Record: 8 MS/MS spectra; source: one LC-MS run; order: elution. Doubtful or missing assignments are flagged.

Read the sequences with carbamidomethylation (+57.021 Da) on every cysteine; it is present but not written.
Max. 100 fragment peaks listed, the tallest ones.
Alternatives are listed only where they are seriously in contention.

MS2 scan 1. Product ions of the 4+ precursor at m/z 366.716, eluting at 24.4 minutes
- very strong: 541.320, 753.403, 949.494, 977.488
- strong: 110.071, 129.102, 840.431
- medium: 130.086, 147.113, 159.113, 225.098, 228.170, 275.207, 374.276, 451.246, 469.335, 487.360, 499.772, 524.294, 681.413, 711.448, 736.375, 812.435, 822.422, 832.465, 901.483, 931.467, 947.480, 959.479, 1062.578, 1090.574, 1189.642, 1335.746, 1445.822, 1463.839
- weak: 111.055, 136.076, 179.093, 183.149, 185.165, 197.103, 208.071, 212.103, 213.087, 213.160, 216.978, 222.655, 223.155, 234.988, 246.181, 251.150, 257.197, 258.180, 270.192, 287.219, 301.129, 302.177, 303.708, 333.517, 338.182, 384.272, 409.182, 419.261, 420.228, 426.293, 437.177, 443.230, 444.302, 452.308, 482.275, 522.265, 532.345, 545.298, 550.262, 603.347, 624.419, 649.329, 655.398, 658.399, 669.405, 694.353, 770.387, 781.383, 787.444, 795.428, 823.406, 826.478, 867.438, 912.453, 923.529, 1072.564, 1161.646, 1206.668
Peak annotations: y1 147.113, y2 275.207, y3 374.276, y4 487.360, y5 624.419, y6 711.448, y7 826.478, y8 923.529, b2 270.192, b3 426.293, b4 541.320, b6 753.403, b7 840.431, b8 977.488, b9 1090.574, b10 1189.642, y1-H2O 129.102, y1-NH3 130.086, y2-H2O 257.197, y2-NH3 258.180, b4-NH3 524.294, b6-NH3 736.375, b7-H2O 822.422, b7-NH3 823.406, b8-H2O 959.479, b9-H2O 1072.564, a7 812.435, a8 949.494, a9 1062.578, a10 1161.646, prec 1463.839, internal IV-CO 185.165, internal SH-CO 197.103, internal DP 213.087, internal IV 213.160, internal HI-CO 223.155, internal SH 225.098, internal VK 228.170, internal HI 251.150, internal SHI 338.182, internal PDSH 437.177, internal LRDP 482.275, internal PDSHI 550.262, internal PDSHIV 649.329, imm H 110.071
Proposed peptide: RLRDPDSHIVKK - very high, 99%
Theoretical neutral mass: 1462.8368 Da | Protein: KIF-binding protein (KIFBP, Q96EK5)

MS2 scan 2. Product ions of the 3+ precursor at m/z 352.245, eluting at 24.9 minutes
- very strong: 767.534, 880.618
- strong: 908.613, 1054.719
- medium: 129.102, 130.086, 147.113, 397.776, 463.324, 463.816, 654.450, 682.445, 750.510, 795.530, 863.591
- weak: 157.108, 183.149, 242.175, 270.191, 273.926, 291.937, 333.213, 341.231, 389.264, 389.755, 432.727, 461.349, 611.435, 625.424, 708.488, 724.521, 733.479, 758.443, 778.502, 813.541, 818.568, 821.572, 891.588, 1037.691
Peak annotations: none
Proposed peptide: no confident match

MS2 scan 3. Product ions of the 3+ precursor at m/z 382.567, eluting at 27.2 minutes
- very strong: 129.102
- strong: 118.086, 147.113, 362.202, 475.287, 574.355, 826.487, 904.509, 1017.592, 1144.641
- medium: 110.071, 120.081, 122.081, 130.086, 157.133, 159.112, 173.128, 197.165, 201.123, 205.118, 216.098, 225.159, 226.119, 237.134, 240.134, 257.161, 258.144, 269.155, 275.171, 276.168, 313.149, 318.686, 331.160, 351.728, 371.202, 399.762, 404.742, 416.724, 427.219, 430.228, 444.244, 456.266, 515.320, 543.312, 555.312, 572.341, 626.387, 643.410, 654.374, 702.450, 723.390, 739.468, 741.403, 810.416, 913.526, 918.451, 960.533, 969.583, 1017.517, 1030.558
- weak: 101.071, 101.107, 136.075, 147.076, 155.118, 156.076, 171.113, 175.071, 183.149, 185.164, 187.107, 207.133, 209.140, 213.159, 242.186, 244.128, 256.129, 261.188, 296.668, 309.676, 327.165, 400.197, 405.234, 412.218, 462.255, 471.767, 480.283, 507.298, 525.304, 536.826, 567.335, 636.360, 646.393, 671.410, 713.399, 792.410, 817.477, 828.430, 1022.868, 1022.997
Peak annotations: y1 147.113, y2 275.171, y3 362.202, y4 475.287, y5 574.355, y6 702.450, y6^2 351.728, y7 817.477, y8 904.509, y9 1017.592, b2 242.186, b4 444.244, b5 572.341, b6 671.410, y1-H2O 129.102, y1-NH3 130.086, y2-H2O 257.161, y2-NH3 258.144, b2-NH3 225.159, b4-NH3 427.219, b5-NH3 555.312, a1 101.107, a6 643.410, internal SDK-H2O 313.149, internal SDK 331.160, internal SDKV 430.228, imm Q 101.071
Proposed peptide: KISDKVISQK - very high, 99%
Theoretical neutral mass: 1144.6816 Da | Protein: Unconventional myosin-VIIb (MYO7B, Q6PIF6)

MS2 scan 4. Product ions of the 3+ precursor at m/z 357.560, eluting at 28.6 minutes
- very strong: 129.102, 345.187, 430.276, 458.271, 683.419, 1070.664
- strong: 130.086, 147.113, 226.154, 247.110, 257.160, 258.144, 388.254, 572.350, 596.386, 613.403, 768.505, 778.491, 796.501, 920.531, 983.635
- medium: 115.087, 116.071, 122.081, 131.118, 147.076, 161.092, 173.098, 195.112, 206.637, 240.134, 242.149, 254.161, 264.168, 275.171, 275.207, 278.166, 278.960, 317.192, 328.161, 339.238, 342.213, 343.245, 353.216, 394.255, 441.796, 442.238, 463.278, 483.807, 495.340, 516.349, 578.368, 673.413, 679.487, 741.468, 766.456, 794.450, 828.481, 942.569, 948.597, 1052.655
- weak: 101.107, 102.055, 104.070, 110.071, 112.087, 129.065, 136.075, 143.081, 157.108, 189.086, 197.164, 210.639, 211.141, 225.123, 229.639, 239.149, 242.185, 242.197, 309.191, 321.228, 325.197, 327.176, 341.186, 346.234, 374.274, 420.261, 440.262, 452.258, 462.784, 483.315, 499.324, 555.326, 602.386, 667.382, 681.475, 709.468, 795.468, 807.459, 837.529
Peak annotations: y1 147.113, y2 275.171, y3 388.254, y4 516.349, y5 613.403, y7^2 441.796, y8 983.635, b2 189.086, b3 345.187, b3^2 173.098, b4 458.271, b4^2 229.639, b5 555.326, b5^2 278.166, b6 683.419, b6^2 342.213, b7 796.501, b8^2 462.784, y1-H2O 129.102, y1-NH3 130.086, y2-H2O 257.160, y2-NH3 258.144, y4-NH3 499.324, y8-H2O^2 483.315, y8-NH3^2 483.807, b3-H2O 327.176, b3-NH3 328.161, b4-H2O 440.262, b7-H2O 778.491, a2 161.092, a3 317.192, a4 430.276, a7 768.505, prec 1070.664, internal PK 226.154, internal IQ 242.149, internal RIPK 495.340, imm K 101.107, imm R-NH3 112.087
Proposed peptide: STRIPKIQK - very high, 99%
Theoretical neutral mass: 1069.6608 Da
Probably mixed in: KLPEEVVKK (3+), giving b2 242.185, y2 275.207, b3 339.238, y3 374.274, y5 602.386, y7 828.481

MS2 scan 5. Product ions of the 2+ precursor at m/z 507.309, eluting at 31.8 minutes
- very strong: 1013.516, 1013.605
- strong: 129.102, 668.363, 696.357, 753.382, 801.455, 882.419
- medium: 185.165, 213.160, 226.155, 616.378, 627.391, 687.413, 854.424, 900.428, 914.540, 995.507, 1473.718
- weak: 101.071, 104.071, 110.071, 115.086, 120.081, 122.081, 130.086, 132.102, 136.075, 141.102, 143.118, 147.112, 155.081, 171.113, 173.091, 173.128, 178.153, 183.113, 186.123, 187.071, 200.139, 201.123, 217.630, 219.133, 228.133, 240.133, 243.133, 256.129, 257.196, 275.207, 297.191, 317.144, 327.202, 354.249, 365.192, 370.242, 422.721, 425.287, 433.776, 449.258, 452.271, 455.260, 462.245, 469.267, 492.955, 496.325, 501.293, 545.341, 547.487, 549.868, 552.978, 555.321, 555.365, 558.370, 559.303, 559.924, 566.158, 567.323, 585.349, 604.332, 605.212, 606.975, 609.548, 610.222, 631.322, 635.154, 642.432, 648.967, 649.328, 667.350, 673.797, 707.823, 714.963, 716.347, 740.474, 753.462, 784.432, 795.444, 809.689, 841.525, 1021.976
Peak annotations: y1 147.112, y4 545.341, y5 616.378, y6 687.413, y7 801.455, y8 914.540, b2 213.160, b3 327.202, y1-H2O 129.102, y1-NH3 130.086, y7-NH3 784.432, y8-NH3^2 449.258, a2 185.165, prec 1013.605
Proposed peptide: VLNAALREK - very high, 99%
Theoretical neutral mass: 1012.6029 Da | Protein: Protein phosphatase 1 regulatory subunit 35 (PPP1R35, Q8TAP8)

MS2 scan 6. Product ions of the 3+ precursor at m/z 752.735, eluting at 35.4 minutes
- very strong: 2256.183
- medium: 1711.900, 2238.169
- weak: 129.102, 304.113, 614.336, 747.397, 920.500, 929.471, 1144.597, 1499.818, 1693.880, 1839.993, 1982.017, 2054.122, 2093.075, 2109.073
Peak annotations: y7 929.471, y9 1144.597, y12 1499.818, y14 1711.900, y15 1839.993, y15^2 920.500, y17 2054.122, b3 304.113, b17 1982.017, y1-H2O 129.102, y14-H2O 1693.880, prec 2256.183
Proposed peptide: SDTIKPDVQKSKEYFSKQK - high, 90%
Theoretical neutral mass: 2255.1798 Da | Protein: Peroxiredoxin-1 (PRDX1, Q06830)

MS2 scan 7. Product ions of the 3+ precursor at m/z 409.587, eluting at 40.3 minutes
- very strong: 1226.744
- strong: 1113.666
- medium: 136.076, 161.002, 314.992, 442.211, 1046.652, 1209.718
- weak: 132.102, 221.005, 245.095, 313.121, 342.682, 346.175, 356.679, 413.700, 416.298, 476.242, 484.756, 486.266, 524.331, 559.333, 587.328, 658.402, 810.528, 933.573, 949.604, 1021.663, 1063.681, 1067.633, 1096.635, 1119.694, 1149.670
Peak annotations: y1 132.102, y7 810.528, y9 1063.681, b5 587.328, y4-NH3 524.331, y8-NH3 949.604, y9-NH3 1046.652, a5 559.333, prec 1226.744, imm Y 136.076
Proposed peptide: YPRGLVPRRL - high, 90%
Theoretical neutral mass: 1225.7408 Da | Protein: N-alpha-acetyltransferase 15, NatA auxiliary subunit (NAA15, Q9BXJ9)

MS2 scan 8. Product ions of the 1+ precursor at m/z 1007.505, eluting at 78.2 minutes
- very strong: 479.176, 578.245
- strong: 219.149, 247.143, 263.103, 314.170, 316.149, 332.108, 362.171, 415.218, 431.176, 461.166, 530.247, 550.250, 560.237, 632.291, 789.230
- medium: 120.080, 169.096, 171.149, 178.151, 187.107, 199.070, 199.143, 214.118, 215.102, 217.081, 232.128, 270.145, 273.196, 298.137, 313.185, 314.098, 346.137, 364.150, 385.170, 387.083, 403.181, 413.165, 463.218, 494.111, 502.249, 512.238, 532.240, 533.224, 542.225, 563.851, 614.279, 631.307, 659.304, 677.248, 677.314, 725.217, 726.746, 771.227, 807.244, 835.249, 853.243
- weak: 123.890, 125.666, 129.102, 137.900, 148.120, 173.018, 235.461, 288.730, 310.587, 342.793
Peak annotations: y2 232.128, b2 247.143, b3 362.171, b4 463.218, b5 578.245, b6 677.314, y2-H2O 214.118, y3-H2O 313.185, b5-H2O 560.237, b6-H2O 659.304, a2 219.149, a5 550.250, internal TDV-H2O 298.137, internal DTD-H2O 314.098, internal DVV 314.170, internal TDV 316.149, internal DTD 332.108, internal FDT-H2O 346.137, internal FDT 364.150, internal TDVV 415.218, internal DTDV 431.176, internal FDTD 479.176, imm F 120.080
Proposed peptide: VFDTDVVNV - very high, 99%
Theoretical neutral mass: 1006.4971 Da | Protein: Rhotekin-2 (RTKN2, Q8IZC4)

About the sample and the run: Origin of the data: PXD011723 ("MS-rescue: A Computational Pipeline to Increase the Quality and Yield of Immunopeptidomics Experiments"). The sample was sourced from Homo sapiens. The peptides were not produced by a protease digestion step. Analysis was carried out on Orbitrap Fusion Lumos.